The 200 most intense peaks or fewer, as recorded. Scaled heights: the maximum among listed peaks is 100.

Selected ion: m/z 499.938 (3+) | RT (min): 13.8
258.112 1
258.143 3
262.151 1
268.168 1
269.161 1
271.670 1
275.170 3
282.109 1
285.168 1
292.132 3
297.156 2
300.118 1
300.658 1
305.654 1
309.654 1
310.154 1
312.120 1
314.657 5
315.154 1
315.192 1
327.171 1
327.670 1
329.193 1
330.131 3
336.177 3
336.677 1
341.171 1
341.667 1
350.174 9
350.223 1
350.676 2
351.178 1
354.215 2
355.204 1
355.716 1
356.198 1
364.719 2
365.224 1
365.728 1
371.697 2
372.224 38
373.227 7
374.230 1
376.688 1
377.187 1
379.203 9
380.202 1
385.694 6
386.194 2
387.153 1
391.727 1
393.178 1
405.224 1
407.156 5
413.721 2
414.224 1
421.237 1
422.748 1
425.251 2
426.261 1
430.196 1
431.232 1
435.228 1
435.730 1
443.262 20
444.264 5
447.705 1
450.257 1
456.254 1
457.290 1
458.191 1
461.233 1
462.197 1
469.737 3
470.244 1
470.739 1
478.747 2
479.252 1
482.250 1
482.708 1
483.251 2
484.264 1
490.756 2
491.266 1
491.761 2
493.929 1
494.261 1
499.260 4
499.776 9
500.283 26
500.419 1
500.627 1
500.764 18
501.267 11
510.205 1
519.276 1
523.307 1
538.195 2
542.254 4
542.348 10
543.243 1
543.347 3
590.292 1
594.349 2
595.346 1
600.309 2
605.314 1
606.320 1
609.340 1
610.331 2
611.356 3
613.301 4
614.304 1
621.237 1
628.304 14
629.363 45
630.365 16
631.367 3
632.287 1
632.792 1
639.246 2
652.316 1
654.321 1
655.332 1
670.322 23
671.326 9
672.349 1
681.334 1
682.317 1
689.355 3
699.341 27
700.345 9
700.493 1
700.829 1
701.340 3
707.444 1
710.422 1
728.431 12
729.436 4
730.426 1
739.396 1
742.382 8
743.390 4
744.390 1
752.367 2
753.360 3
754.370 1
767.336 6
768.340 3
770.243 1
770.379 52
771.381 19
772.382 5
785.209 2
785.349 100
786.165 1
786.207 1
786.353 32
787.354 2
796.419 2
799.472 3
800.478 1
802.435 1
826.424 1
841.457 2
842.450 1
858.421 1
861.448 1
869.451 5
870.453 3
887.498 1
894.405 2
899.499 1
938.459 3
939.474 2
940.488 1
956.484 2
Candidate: QRVDEAAVSVAPGAK [secure, 99%]
PTMs: none | Chemical formula: C63H108N20O22 | Theoretical neutral mass: 1496.7947 Da | Bonds covered: 9 of 14 | From protein: Zinc finger/thioredoxin putative domain-containing protein (MXAN_5813, Q1D073) | Position in protein: 735-749 | Observed mass: 1496.792 Da | Stretches of unproven order: Q1-R2, V3-E5, G13-K15
Peaks accounted for: 258.143 is y3-NH3, 268.168 is int. VAP, 271.670 is y6^2, 275.170 is y3, 285.168 is b2, 297.156 is int. APGA, 305.654 is b5-H2O^2, 314.657 is b5^2, 341.171 is b6-H2O^2, 341.667 is b6-NH3^2, 350.174 is b6^2, 350.676 is b6^2 isotope, 351.178 is b6^2 2nd isotope, 354.215 is y4-H2O, 355.204 is y4-NH3, 355.716 is y8-H2O^2, 364.719 is y8^2, 365.224 is y8^2 isotope, 365.728 is y8^2 2nd isotope, 372.224 is y4, 373.227 is y4 isotope, 374.230 is y4 2nd isotope, 376.688 is b7-H2O^2, 377.187 is b7-H2O^2 isotope, 385.694 is b7^2, 386.194 is b7^2 isotope, 391.727 is y9-NH3^2, 435.228 is b8^2, 435.730 is b8^2 isotope, 443.262 is y5, 444.264 is y5 isotope, 469.737 is b9-H2O^2, 478.747 is b9^2, 479.252 is b9^2 isotope, 491.266 is y11-H2O^2, 493.929 is p-H2O^3, 494.261 is p-H2O^3 isotope, 519.276 is b10-H2O^2, 600.309 is a5, 611.356 is y7-H2O, 628.304 is b5, 629.363 is y7, 630.365 is y7 isotope, 631.367 is y7 2nd isotope, 681.334 is b6-H2O, 682.317 is b6-NH3, 699.341 is b6, 700.345 is b6 isotope, 710.422 is y8-H2O, 728.431 is y8, 729.436 is y8 isotope, 742.382 is a7, 743.390 is a7 isotope, 744.390 is a7 2nd isotope, 752.367 is b7-H2O, 753.360 is b7-NH3, 754.370 is b7-NH3 isotope, 770.379 is b7, 771.381 is b7 isotope, 772.382 is b7 2nd isotope, 799.472 is y9, 800.478 is y9 isotope, 841.457 is a8, 869.451 is b8, 870.453 is b8 isotope, 938.459 is b9-H2O, 956.484 is b9
Probably co-isolated: DVDGAYMTK (2+), giving 330.131 is b3, 379.203 is y3, 387.153 is b4, 458.191 is b5, 613.301 is y5, 670.322 is y6, 785.349 is y7

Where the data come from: Sample species: Myxococcus xanthus DK 1622. The sample: strain: DK1622 background; material: cells. Proteolysis was carried out with trypsin. Spectra were recorded on Orbitrap Exploris 480 using HCD fragmentation.